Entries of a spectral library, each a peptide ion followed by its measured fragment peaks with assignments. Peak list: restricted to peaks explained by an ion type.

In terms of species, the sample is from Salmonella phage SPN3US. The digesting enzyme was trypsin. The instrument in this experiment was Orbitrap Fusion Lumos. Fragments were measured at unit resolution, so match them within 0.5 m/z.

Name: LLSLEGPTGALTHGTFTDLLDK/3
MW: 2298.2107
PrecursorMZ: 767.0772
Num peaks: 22
110.2 5 H immonium
120.2 7 F immonium
129.0 11 y1-H2O
147.1 14 y1
199.1 100 a2
227.2 53 b2
262.1 28 y2
296.2 32 b3-H2O
314.2 29 b3
375.2 13 y3
409.3 8 b4-H2O
488.3 14 y4
489.3 6 y4 isotope
704.4 4 y6
745.2 9 y14^2
844.2 19 y16^2
851.4 4 y7
872.7 42 y17^2
1009.5 11 y9
1010.5 13 b20-H2O^2
1093.6 4 y21^2
1247.7 4 y11
How sure: 99%

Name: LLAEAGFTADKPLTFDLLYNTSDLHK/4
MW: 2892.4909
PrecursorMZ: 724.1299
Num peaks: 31
120.2 16 F immonium
136.1 25 Y immonium
147.1 6 y1
199.3 100 y3^2 or a2
227.2 56 b2
284.2 23 y2
298.2 11 b3
397.3 15 y3
398.4 5 y3 isotope
427.3 8 b4
470.2 6 a5
489.4 11 y8^2
498.3 8 b5
512.3 7 y4
599.3 13 y5
602.4 6 y10^2
700.4 20 y6
701.3 5 y6 isotope
702.3 8 b7
797.4 9 y7-NH3
814.3 42 y7
815.4 14 y7 isotope
846.0 8 b16^2
953.1 7 y16^2
977.4 54 y8
978.4 25 y8 isotope
989.4 12 b10
1046.1 7 y18^2
1090.5 16 y9
1091.5 7 y9 isotope
1096.7 10 y19^2
How sure: 99%